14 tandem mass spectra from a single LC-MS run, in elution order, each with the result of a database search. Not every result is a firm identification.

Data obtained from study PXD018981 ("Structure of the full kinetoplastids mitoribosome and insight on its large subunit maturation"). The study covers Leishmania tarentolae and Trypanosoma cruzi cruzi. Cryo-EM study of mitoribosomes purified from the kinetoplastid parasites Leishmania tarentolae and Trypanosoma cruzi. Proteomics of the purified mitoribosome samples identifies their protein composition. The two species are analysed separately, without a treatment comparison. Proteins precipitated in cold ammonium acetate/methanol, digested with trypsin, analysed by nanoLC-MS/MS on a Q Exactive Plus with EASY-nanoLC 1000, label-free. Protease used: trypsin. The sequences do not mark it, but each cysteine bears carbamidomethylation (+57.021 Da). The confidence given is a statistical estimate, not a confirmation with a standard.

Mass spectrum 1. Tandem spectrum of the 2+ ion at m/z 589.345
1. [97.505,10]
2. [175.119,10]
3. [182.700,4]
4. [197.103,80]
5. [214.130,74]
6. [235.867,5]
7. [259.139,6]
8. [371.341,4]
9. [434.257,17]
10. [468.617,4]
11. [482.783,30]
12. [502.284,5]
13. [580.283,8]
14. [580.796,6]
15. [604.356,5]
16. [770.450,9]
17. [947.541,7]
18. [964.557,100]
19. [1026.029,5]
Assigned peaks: 175.12: y(1) | 197.10: b(2)-NH3 | 214.13: b(2) | 482.78: y(8)²⁺ | 502.28: b(9)²⁺ | 964.56: y(8)
Peptide: GRSVLQKFSR, possible
Observed mass: 1176.675 Da

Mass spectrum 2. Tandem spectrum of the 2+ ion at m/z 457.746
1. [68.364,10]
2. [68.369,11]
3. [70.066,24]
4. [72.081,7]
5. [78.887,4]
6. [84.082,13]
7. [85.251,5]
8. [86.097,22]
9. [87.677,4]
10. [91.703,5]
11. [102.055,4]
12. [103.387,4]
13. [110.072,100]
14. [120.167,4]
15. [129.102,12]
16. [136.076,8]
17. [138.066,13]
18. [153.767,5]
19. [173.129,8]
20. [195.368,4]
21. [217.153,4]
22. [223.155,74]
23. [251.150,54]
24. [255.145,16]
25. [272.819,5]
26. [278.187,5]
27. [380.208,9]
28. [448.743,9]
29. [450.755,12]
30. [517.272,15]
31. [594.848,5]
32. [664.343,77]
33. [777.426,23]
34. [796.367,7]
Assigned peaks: none made
Peptide: no reliable match
Observed mass: 913.477 Da

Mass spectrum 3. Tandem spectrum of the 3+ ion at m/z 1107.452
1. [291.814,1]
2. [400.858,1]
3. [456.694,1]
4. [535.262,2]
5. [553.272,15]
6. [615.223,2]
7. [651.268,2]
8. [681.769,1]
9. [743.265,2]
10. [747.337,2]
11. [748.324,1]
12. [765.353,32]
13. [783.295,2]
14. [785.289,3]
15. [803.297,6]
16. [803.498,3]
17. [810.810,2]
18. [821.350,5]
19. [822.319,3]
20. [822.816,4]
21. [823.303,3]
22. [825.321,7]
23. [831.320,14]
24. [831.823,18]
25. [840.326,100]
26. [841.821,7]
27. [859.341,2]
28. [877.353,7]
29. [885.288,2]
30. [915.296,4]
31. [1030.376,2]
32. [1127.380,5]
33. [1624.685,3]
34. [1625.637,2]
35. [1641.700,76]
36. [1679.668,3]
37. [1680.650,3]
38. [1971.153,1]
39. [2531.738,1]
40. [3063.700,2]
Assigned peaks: none made
Peptide: not identified
Observed mass: 3319.334 Da

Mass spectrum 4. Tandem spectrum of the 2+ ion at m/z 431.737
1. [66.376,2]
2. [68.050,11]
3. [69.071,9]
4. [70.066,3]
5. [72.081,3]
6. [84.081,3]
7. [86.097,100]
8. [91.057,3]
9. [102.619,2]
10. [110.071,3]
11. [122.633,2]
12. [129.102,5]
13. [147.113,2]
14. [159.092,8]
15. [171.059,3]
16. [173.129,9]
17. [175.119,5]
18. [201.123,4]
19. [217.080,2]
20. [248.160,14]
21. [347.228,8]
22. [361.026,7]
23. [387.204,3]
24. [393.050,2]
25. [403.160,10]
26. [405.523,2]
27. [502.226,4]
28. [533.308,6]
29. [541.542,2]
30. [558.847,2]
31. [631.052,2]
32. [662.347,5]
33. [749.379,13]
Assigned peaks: 72.08: immonium V | 84.08: immonium K-NH3 | 86.10: immonium L/I | 129.10: y(1)-H2O | 147.11: y(1) | 159.09: immonium W | 173.13: a(2) | 201.12: b(2) | 217.08: SE internal | 248.16: y(2) | 347.23: y(3) | 387.20: WVT internal | 403.16: SEW internal | 502.23: SEWV internal | 533.31: y(4) | 662.35: y(5) | 749.38: y(6)
Peptide: ISEWVTK, confident
Explained intensity: 77%; Observed mass: 861.459 Da; Order taken from the database: none

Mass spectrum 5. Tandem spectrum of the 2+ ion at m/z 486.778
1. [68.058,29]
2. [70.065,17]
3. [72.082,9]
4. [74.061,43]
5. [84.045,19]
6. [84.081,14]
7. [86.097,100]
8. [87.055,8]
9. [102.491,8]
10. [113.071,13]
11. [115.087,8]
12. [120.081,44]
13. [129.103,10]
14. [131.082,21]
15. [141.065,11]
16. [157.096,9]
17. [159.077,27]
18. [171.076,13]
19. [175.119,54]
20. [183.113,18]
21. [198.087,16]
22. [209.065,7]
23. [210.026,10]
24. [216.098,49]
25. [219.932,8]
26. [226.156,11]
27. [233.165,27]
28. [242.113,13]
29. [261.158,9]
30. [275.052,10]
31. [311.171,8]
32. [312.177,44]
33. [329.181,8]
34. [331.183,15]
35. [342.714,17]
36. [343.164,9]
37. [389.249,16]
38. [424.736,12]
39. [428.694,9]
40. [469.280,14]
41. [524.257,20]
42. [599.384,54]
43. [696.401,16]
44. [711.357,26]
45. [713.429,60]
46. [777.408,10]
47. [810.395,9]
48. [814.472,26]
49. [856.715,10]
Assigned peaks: 70.07: immonium P | 74.06: immonium T | 86.10: immonium L/I | 87.06: immonium N | 131.08: a(2) | 141.07: b(2)-H2O | 159.08: b(2) | 175.12: y(1) | 198.09: TN-H2O internal | 216.10: TN internal | 242.11: b(3)-H2O | 311.17: TNL-H2O internal | 329.18: TNL internal | 389.25: y(3) | 469.28: y(4)-NH3 | 599.38: y(5) | 696.40: y(6)-NH3 | 713.43: y(6) | 814.47: y(7)
Peptide: ASTNLPTIR, probable
Explained intensity: 55%; Observed mass: 971.541 Da; Order taken from the database: A1-S2, L5-P6, T7-I8

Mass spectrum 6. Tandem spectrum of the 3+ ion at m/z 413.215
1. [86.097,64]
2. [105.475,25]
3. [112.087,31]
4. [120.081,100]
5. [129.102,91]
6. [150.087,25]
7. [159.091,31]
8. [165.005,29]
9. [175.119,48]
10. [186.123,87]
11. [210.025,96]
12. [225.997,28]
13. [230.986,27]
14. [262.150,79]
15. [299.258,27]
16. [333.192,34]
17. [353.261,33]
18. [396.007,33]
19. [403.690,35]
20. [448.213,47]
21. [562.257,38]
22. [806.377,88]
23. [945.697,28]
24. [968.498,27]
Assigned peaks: 112.09: immonium R-NH3 | 175.12: y(1) | 262.15: y(2) | 333.19: y(3) | 448.21: y(4)
Peptide: KNREVYDASR, probable
Explained intensity: 21%; Protein: Uncharacterized protein (Tc00.1047053506295.150, Q4DEQ1); Position in protein: 105-114; Observed mass: 1236.623 Da; Order taken from the database: K1-Y6

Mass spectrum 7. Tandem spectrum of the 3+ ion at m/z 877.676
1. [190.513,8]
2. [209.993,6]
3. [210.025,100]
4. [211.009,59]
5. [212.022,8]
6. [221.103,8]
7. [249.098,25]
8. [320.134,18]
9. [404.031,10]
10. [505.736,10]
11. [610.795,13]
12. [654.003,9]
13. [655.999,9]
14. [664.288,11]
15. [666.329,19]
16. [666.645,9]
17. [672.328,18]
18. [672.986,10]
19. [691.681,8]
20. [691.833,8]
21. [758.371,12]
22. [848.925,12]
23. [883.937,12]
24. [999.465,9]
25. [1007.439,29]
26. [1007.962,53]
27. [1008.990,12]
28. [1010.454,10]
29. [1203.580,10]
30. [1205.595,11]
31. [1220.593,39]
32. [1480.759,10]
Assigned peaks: none made
Peptide: no reliable match
Observed mass: 2630.006 Da

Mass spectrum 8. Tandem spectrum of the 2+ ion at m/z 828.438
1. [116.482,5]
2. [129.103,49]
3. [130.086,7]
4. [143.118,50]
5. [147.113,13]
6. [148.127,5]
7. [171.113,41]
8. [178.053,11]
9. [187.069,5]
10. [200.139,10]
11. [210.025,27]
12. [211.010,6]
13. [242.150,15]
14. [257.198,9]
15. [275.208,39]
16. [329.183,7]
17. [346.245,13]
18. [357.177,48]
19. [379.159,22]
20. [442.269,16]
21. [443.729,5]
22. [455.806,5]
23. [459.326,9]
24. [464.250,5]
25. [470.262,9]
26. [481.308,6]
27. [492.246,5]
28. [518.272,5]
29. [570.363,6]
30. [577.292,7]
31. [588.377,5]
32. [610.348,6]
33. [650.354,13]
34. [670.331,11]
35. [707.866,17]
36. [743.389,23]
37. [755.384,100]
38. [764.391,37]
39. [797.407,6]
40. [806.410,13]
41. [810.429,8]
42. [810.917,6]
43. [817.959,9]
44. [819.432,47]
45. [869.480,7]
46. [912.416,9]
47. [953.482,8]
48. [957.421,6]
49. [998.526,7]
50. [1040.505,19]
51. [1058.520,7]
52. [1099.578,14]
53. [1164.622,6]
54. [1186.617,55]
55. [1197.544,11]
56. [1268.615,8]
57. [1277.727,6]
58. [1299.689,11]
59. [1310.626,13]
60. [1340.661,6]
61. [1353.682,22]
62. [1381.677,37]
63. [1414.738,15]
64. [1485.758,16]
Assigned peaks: 129.10: y(1)-H2O | 130.09: y(1)-NH3 | 147.11: y(1) | 242.15: b(2) | 329.18: a(3) | 357.18: b(3) | 442.27: a(4) | 470.26: b(4) | 650.35: y(10)²⁺ | 707.87: y(11)²⁺ | 755.38: b(12)²⁺ | 819.43: p-H2O²⁺ | 1186.62: y(9) | 1299.69: y(10) | 1414.74: y(11)
Peptide: QIDIRSRGYYAWK, likely
Observed mass: 1654.861 Da

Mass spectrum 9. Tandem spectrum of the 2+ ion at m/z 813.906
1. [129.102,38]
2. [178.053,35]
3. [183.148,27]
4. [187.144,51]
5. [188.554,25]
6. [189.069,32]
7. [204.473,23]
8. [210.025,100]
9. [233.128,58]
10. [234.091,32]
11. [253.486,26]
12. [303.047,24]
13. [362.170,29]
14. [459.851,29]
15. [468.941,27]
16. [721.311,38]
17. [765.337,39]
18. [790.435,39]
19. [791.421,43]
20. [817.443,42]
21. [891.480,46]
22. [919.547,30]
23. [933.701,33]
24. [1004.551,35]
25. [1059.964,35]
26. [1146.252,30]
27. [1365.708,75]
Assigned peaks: 129.10: y(1)-H2O | 234.09: a(2) | 362.17: TPY internal | 790.44: y(8) | 891.48: y(9) | 1004.55: y(10) | 1365.71: y(13)
Peptide: CTPYTLTSVEAGISK, probable
Explained intensity: 28%; Observed mass: 1625.797 Da; Order taken from the database: C1-T2, P3-T5, S8-K15

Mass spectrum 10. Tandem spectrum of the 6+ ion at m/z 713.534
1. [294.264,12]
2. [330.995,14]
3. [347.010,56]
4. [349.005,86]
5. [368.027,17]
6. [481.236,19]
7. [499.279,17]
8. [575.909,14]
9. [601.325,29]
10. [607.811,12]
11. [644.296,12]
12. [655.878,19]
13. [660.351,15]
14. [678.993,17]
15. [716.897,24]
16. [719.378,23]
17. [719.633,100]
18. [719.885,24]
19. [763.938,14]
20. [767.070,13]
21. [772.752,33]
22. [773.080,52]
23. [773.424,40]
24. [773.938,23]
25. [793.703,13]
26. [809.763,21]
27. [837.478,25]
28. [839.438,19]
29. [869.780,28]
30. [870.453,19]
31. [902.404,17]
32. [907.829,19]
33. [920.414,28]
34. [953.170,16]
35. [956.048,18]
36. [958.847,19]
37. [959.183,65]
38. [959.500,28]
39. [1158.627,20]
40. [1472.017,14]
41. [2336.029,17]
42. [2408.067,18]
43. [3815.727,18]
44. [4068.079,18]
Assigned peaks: none made
Peptide: not identified
Observed mass: 4275.160 Da

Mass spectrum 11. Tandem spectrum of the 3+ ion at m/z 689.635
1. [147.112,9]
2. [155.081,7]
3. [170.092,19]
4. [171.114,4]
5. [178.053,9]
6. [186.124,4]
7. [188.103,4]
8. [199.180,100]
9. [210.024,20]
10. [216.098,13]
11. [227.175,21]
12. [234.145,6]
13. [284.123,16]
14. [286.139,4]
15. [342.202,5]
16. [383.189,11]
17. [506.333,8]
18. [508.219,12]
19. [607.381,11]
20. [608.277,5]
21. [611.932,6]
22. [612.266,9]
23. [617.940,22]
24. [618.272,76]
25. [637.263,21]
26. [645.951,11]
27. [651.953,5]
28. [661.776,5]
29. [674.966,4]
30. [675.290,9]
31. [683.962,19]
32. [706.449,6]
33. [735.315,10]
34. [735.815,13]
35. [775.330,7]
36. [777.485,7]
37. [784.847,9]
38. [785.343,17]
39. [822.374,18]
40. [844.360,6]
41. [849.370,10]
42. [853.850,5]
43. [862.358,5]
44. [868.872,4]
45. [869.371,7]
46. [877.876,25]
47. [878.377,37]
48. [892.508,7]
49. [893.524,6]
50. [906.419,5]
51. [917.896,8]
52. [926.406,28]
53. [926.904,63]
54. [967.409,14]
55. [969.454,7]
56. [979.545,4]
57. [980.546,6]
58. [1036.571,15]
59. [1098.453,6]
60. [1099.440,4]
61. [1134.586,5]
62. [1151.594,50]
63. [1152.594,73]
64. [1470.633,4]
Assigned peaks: none made
Peptide: none found
Observed mass: 2065.883 Da

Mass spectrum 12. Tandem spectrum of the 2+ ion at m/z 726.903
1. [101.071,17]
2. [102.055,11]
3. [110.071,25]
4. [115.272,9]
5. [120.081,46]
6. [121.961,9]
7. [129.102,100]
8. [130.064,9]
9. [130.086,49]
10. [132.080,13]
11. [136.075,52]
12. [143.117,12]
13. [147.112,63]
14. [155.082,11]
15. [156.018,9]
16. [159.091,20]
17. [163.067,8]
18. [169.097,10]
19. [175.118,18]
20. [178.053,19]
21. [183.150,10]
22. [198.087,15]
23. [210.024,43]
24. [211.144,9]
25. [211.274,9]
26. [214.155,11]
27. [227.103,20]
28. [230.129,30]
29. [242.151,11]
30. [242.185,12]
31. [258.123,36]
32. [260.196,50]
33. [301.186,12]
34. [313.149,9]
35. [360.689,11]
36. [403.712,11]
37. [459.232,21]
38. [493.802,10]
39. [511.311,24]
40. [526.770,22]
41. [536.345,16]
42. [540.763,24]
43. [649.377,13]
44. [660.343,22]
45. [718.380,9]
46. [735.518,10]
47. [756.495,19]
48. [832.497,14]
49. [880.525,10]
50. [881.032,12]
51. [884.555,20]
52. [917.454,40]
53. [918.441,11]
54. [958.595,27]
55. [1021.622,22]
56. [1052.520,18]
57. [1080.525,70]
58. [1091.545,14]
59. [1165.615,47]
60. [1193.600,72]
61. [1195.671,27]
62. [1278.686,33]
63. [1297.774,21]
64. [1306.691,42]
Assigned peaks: 101.07: immonium Q | 120.08: immonium F | 129.10: y(1)-H2O | 130.09: y(1)-NH3 | 136.08: immonium Y | 147.11: y(1) | 159.09: immonium W | 214.16: LQ-CO internal | 230.13: a(2) | 242.15: LQ internal | 242.19: y(2)-H2O | 258.12: b(2) | 260.20: y(2) | 459.23: b(7)²⁺ | 536.35: y(4) | 540.76: b(8)²⁺ | 718.38: p-NH3²⁺ | 917.45: b(7) | 1080.53: b(8) | 1165.62: a(9) | 1193.60: b(9) | 1195.67: y(9) | 1306.69: b(10)
Peptide: AWFDRLQYLIK, likely
Observed mass: 1451.791 Da

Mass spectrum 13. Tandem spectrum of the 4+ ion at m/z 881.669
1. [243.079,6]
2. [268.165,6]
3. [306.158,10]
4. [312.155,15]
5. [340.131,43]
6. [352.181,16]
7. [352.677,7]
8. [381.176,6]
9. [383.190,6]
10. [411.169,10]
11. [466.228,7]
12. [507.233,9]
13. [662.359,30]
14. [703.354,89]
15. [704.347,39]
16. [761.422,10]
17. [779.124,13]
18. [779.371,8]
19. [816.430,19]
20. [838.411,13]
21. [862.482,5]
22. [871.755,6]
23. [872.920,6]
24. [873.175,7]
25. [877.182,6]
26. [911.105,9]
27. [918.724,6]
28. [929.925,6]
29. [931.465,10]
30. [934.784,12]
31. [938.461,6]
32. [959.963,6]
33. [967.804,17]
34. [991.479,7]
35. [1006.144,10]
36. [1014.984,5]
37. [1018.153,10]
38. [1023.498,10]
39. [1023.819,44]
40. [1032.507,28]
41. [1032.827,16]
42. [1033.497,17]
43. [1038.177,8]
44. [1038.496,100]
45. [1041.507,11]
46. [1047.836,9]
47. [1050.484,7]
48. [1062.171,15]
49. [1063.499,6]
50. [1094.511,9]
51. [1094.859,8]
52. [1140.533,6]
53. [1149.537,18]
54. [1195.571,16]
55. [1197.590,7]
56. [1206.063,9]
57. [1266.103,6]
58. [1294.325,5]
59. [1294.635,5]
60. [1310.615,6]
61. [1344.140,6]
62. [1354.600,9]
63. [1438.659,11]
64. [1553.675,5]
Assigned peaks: none made
Peptide: no confident match
Observed mass: 3522.647 Da

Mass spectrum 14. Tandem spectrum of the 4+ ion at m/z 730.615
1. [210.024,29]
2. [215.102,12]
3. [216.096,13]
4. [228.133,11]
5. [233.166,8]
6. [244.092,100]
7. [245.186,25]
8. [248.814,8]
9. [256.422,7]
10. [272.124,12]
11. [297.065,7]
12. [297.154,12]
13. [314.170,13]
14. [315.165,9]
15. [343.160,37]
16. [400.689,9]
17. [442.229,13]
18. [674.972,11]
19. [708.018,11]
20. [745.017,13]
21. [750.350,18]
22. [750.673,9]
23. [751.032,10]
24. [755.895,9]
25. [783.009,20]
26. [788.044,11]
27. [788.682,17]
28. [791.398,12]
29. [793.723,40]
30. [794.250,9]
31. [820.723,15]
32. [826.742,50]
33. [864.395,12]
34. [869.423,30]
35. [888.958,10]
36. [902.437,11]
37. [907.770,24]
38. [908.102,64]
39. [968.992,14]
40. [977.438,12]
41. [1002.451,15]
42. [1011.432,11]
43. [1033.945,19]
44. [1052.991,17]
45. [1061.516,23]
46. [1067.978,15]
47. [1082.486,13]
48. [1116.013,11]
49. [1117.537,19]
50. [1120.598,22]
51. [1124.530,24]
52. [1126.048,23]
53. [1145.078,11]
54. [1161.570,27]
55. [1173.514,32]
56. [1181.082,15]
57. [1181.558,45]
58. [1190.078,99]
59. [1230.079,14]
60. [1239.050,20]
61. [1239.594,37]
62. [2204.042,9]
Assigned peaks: none made
Peptide: no confident match
Observed mass: 2918.431 Da